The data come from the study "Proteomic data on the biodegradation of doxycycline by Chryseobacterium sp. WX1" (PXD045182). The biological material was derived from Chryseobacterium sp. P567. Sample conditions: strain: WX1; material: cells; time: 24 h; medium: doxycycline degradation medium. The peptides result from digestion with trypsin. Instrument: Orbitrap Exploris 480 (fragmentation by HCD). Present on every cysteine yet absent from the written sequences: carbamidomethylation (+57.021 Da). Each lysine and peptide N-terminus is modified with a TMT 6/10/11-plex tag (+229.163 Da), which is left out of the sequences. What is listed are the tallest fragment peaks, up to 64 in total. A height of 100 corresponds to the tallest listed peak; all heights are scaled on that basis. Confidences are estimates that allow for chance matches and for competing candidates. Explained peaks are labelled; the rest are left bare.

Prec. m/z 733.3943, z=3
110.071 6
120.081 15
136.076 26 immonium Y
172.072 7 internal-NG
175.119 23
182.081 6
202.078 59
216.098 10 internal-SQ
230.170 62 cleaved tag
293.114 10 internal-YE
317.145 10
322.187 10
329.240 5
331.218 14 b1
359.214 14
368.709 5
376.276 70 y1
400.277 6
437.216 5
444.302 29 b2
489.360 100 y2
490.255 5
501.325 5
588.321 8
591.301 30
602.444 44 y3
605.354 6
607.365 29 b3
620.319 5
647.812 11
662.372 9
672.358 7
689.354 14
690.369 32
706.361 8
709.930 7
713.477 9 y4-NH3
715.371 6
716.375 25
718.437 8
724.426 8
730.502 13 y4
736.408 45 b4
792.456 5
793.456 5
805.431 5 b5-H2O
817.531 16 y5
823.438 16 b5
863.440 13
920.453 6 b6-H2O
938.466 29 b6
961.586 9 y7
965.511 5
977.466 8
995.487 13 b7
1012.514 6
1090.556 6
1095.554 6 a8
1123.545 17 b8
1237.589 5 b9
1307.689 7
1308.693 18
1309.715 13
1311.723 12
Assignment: TIYESDGQNGSSQILK, firm
Monoisotopic mass: 2197.1632 Da
Mass error: -1.0 ppm
Explained intensity: 56%
Stretches of unproven order: G10-S11